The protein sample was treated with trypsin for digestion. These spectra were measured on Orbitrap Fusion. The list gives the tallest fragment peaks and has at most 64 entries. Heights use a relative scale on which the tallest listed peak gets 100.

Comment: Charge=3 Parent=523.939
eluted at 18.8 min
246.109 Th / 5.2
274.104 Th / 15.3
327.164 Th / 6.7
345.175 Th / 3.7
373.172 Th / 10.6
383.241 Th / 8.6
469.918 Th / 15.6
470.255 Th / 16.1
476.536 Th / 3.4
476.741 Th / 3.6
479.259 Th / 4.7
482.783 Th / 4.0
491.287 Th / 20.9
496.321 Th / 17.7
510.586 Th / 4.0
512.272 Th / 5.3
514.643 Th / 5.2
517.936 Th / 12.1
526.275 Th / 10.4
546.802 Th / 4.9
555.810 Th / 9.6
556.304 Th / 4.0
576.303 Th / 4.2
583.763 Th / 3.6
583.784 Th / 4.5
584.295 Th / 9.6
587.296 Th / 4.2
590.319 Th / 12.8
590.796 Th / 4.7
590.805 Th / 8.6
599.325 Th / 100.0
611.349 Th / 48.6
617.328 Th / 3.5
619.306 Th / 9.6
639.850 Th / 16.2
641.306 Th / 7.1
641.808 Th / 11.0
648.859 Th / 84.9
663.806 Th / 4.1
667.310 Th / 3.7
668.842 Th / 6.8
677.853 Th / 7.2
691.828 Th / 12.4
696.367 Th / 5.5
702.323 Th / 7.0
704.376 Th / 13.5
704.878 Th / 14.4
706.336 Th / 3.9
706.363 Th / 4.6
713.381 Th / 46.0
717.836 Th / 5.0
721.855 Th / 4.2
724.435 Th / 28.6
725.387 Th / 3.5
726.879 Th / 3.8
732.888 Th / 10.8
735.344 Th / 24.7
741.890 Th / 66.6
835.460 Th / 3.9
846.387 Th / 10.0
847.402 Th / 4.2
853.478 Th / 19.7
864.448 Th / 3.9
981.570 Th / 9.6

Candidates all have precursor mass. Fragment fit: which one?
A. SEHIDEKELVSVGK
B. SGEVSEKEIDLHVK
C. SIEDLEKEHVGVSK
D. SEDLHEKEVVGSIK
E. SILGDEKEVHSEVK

Select B (SGEVSEKEIDLHVK).

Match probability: 99%
Identified fragments:
| m/z | ion |
|---|---|
| 383.241 | y3 |
| 496.321 | y4 |
| 611.349 | y5 |
| 724.435 | y6 |
| 853.478 | y7 |
| 981.570 | y8 |
| 491.287 | y8++ |
| 555.810 | y9++ |
| 599.325 | y10++ |
| 648.859 | y11++ |
| 713.381 | y12++ |
| 741.890 | y13++ |
| 274.104 | b3 |
| 373.172 | b4 |
| 846.387 | b8 |
| 835.460 | y7-H2O |
| 482.783 | y8-NH3++ |
| 546.802 | y9-H2O++ |
| 590.319 | y10-H2O++ |
| 590.805 | y10-NH3++ |
| 639.850 | y11-H2O++ |
| 704.376 | y12-H2O++ |
| 704.878 | y12-NH3++ |
| 732.888 | y13-H2O++ |
| 246.109 | a3 |
| 345.175 | a4 |
| 517.936 | precursor-H2O+++ |
| 479.259 | int(IDLH) |